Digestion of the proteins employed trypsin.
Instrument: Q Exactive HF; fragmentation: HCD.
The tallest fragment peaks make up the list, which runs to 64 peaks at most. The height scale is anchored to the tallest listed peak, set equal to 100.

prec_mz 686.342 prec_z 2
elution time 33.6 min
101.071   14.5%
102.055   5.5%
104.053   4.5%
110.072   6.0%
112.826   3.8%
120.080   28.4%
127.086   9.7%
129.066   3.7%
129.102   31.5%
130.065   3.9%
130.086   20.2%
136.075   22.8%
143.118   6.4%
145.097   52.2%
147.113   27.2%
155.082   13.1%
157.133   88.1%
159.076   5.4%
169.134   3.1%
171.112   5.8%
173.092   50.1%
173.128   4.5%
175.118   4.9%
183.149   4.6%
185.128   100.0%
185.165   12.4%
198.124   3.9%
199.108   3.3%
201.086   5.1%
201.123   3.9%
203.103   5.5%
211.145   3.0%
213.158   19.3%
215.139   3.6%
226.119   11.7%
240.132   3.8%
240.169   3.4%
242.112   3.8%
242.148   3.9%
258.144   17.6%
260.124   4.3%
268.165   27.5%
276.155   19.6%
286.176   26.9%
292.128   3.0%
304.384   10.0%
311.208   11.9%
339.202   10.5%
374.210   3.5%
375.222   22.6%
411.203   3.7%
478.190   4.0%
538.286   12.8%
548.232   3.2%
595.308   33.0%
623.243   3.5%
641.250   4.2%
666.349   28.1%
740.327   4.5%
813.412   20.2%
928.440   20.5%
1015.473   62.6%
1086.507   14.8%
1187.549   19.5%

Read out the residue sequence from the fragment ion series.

Precursor m/z 686.342 at 2+ works out to 1370.669 Da neutral mass.

Reading the y ions from the C-terminus, with water plus a proton (19.018) as the start:
y1 147.113: +128.095 = K
y2 276.155: +129.042 = E
y3 375.222: +99.067 = V
y4 538.286: +163.064 = Y
y5 595.308: +57.022 = G
y6 666.349: +71.041 = A
y7 813.412: +147.063 = F
y8 928.440: +115.028 = D
y9 1015.473: +87.033 = S
y10 1086.507: +71.034 = A
y11 1187.549: +101.042 = T
Spacing between the final y ion and MH+: 184.13 = a gap consistent with A + L/I

b-ion ladder, read starting at the N-terminus, from a single proton (1.007):
b2 185.128: +184.121 = a gap consistent with A + L/I
b3 286.176: +101.048 = T

That gives {184.121}TASDFAGYVEK; these steps do not settle the rest.

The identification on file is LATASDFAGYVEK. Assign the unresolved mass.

184.121 = LA (calculated 184.121)
Whole peptide: calculated 1370.672 Da, measured 1370.669.

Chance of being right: 99%
Explained peaks: 147.113 -> y1 +K, 276.155 -> y2 +E, 375.222 -> y3 +V, 538.286 -> y4 +Y, 595.308 -> y5 +G, 666.349 -> y6 +A, 813.412 -> y7 +F, 928.440 -> y8 +D, 1015.473 -> y9 +S, 1086.507 -> y10 +A, 1187.549 -> y11 +T, 185.128 -> b2 +LA, 286.176 -> b3 +T, 129.102 -> y1-H2O, 130.086 -> y1-NH3, 258.144 -> y2-H2O, 268.165 -> b3-H2O, 339.202 -> b4-H2O, 157.133 -> a2, 101.071 -> int. AG-CO, 129.066 -> int. AG, 145.097 -> int. AT-CO, 155.082 -> int. AT-H2O, 159.076 -> int. AS, 173.092 -> int. AT, 242.112 -> int. TAS-H2O, 260.124 -> int. TAS, 292.128 -> int. AGY, 102.055 -> immonium E, 120.080 -> immonium F, 136.075 -> immonium Y